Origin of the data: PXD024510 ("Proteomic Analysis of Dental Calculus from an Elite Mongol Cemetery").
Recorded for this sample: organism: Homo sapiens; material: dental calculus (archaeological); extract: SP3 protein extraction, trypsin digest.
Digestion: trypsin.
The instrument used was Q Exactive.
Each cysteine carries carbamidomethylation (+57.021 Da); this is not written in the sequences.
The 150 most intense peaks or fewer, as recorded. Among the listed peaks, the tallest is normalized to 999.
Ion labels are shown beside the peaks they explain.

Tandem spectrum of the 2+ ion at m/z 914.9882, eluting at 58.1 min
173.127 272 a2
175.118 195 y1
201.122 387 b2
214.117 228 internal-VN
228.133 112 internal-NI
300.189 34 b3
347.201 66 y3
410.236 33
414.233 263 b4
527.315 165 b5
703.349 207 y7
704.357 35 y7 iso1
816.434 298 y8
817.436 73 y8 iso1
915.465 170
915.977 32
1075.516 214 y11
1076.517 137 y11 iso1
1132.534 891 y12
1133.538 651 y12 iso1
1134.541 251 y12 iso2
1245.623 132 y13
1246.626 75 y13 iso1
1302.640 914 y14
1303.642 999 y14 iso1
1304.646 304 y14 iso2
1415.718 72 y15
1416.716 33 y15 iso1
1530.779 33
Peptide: TVVNIGIGGSDLGPAMATR [confident]
Modifications: none
Calculated monoisotopic mass: 1827.9513 Da
Matched intensity: 96%
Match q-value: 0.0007
Observed mass: 1827.962 Da
Residues whose order the peaks leave open: T1-V2, G9-D11, G13-M16, A17-T18